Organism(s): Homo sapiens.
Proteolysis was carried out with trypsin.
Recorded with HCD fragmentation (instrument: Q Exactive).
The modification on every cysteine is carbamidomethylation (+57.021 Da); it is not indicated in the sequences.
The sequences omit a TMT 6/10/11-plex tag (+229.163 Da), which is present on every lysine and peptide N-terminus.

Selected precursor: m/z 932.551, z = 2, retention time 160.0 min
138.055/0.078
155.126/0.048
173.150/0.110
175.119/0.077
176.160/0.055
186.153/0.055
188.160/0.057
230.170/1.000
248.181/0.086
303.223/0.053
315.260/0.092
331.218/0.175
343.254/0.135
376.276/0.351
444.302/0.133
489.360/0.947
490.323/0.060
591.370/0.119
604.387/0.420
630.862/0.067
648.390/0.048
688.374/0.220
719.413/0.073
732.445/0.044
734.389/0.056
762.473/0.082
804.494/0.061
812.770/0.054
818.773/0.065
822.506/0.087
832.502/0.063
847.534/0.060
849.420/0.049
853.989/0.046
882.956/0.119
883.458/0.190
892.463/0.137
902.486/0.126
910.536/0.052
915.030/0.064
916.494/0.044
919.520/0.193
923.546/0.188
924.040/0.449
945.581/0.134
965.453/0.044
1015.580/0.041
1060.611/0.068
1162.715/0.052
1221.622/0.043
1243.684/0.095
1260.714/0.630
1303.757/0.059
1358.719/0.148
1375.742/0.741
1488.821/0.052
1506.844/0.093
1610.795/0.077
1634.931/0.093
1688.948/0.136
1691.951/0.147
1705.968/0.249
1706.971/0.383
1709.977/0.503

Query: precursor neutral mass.
1863.087 Da. Working: subtract the proton mass 1.00728 from the m/z, then multiply by 2.

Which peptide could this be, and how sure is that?
TLFGRDLLDDLK, probability 99%

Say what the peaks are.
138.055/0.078 [unassigned]
155.126/0.048 [unassigned]
173.150/0.110 [unassigned]
175.119/0.077 [unassigned]
176.160/0.055 [unassigned]
186.153/0.055 [unassigned]
188.160/0.057 [unassigned]
230.170/1.000 [whole tag]
248.181/0.086 [unassigned]
303.223/0.053 [a1]
315.260/0.092 [unassigned]
331.218/0.175 [b1]
343.254/0.135 [unassigned]
376.276/0.351 [y1]
444.302/0.133 [b2]
489.360/0.947 [y2]
490.323/0.060 [unassigned]
591.370/0.119 [b3]
604.387/0.420 [y3]
630.862/0.067 [b9^2+]
648.390/0.048 [b4]
688.374/0.220 [b10^2+]
719.413/0.073 [y4]
732.445/0.044 [unassigned]
734.389/0.056 [unassigned]
762.473/0.082 [unassigned]
804.494/0.061 [b5]
812.770/0.054 [unassigned]
818.773/0.065 [unassigned]
822.506/0.087 [unassigned]
832.502/0.063 [y5]
847.534/0.060 [unassigned]
849.420/0.049 [unassigned]
853.989/0.046 [unassigned]
882.956/0.119 [unassigned]
883.458/0.190 [unassigned]
892.463/0.137 [unassigned]
902.486/0.126 [b6-NH3]
910.536/0.052 [unassigned]
915.030/0.064 [unassigned]
916.494/0.044 [unassigned]
919.520/0.193 [b6]
923.546/0.188 [precursor-H2O^2+]
924.040/0.449 [precursor-NH3^2+]
945.581/0.134 [y6]
965.453/0.044 [unassigned]
1015.580/0.041 [b7-NH3]
1060.611/0.068 [y7]
1162.715/0.052 [unassigned]
1221.622/0.043 [unassigned]
1243.684/0.095 [b9-NH3]
1260.714/0.630 [b9]
1303.757/0.059 [unassigned]
1358.719/0.148 [b10-NH3]
1375.742/0.741 [b10]
1488.821/0.052 [b11]
1506.844/0.093 [unassigned]
1610.795/0.077 [unassigned]
1634.931/0.093 [unassigned]
1688.948/0.136 [unassigned]
1691.951/0.147 [unassigned]
1705.968/0.249 [unassigned]
1706.971/0.383 [unassigned]
1709.977/0.503 [unassigned]

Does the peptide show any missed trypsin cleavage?
The peptide has 1, after R5.

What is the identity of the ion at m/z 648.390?
The peak at m/z 648.390 belongs to b4, i.e. the first 4 residues (TLFG), charge 1+.

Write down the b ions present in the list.
b1, b2, b3, b4, b5, b6, b9, b10 and b11.